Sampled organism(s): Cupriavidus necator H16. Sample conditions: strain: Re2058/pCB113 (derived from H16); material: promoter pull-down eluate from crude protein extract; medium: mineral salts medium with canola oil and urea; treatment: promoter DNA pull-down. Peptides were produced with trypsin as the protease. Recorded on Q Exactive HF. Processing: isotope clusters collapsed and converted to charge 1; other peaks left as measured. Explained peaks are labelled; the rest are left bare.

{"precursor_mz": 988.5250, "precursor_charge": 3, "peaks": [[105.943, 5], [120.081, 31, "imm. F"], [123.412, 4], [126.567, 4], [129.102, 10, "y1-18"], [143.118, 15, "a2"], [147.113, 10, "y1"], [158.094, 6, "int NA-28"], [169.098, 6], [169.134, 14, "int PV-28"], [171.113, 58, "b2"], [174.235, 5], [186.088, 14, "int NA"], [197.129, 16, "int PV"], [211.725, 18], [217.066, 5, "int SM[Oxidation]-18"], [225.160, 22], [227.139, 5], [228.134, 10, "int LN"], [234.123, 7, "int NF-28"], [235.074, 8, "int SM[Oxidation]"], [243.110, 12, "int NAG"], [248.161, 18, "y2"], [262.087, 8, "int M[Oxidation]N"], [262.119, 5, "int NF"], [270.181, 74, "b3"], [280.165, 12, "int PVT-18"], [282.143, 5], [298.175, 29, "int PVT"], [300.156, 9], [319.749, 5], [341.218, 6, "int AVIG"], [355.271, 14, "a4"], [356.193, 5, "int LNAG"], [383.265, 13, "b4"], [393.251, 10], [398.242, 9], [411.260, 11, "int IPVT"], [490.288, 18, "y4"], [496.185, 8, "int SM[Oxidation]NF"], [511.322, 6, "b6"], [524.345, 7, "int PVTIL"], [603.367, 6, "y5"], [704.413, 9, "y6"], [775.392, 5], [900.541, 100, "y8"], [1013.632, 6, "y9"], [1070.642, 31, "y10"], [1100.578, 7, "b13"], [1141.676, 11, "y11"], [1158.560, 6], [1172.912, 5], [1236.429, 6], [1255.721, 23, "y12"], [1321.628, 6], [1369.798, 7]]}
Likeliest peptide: VAVIGAGTM[Oxidation]GGGISM[Oxidation]NFLNAGIPVTILETK (confidence 99%)
Modified residues: oxidation on M9 and oxidation on M15
Calculated monoisotopic mass: 2962.5508 Da
Share of listed intensity explained: 82%
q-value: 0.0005
Taxon: Cupriavidus necator
Precursor neutral mass: 2962.553 Da